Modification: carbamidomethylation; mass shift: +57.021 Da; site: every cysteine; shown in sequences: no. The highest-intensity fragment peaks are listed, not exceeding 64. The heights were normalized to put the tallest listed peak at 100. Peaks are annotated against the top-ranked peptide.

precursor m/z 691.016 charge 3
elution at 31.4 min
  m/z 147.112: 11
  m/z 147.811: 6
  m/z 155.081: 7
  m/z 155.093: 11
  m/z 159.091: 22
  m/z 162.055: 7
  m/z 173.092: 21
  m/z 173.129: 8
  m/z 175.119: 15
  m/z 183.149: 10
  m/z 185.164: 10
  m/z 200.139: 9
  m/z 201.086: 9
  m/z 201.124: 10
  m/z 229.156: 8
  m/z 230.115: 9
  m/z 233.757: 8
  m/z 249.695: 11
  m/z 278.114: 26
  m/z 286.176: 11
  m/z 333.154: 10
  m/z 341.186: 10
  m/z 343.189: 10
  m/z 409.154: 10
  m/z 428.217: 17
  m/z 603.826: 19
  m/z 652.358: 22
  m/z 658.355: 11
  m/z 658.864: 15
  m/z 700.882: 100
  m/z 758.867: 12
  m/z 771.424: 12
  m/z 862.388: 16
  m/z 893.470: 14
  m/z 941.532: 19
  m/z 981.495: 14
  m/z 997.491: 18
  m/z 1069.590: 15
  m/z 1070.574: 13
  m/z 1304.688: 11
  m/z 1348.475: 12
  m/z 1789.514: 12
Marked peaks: 175.119 [y1 +R], 771.424 [y6], 941.532 [y8 +AV], 1069.590 [y9 +Q], 603.826 [y10^2 +H], 652.358 [y11^2 +P], 700.882 [y12^2 +P], 278.114 [b3 +YGG], 409.154 [b4 +M]
Peptide matches:
1. YGGMYVPPHQAVIHQFAR (confident, 99%)
Molecular formula: C96H139N27O23S
Explained intensity: 38%
Bonds covered: 9 of 17
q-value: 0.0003
From protein: Aconitase domain protein (ANACAC_01202, B0MCB1)
Position in protein: 125-142
Species: Anaerostipes caccae
Measured neutral mass: 2070.026 Da
Residues whose order the peaks leave open: Y1-G3, Y5-V6, A11-V12, I13-A17

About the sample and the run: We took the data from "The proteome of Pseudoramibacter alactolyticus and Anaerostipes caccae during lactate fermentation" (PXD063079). The study's record names Anaerostipes caccae and Pseudoramibacter alactolyticus. Sample conditions: material: cells; time: mid-exponential phase. Protease: trypsin. The instrument was Q Exactive, and the fragmentation method was HCD.